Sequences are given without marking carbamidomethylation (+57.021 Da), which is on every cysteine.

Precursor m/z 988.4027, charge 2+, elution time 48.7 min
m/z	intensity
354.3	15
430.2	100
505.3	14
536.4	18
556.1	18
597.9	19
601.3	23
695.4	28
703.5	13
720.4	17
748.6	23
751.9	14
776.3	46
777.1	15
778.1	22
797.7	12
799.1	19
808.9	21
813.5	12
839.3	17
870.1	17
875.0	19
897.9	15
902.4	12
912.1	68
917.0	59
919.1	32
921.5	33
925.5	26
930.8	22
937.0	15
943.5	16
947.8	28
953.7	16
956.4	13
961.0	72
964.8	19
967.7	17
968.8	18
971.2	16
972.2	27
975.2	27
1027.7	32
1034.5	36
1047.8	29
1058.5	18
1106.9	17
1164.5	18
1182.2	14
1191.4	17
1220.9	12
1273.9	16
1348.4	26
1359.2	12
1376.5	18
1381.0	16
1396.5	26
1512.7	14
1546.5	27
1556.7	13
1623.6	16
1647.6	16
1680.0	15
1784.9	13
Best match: MCECLTM(+15.99)DGNFGNPASR (confidence 0.80); or M(+15.99)CECLTMDGNFGNPASR (confidence 0.10)
The peaks do not settle the modification site.
Observed mass: 1974.791 Da
Matched peaks for the leading candidate:
430.2: y4
601.3: y6
902.4: y9-NH3
1034.5: y10
1164.5: y11-NH3
1546.5: b13

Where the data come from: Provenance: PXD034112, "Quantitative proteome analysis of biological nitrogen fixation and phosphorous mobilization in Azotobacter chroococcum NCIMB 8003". Label-free quantitative proteomics of the free-living diazotroph Azotobacter chroococcum grown under nitrogen-fixing (diazotrophic) and/or phosphorus-mobilizing conditions. Cells were sampled at matched growth and consumption rates to compare proteome changes between conditions. The dataset was later reanalysed to test how statistical methods affect functional enrichment. Conditions of this sample: organism: Azotobacter chroococcum; strain: NCIMB 8003; material: cells. Digestion enzyme: trypsin. These are CID spectra acquired on Orbitrap Fusion. Fragment masses are of low resolution, good to about 0.5 m/z.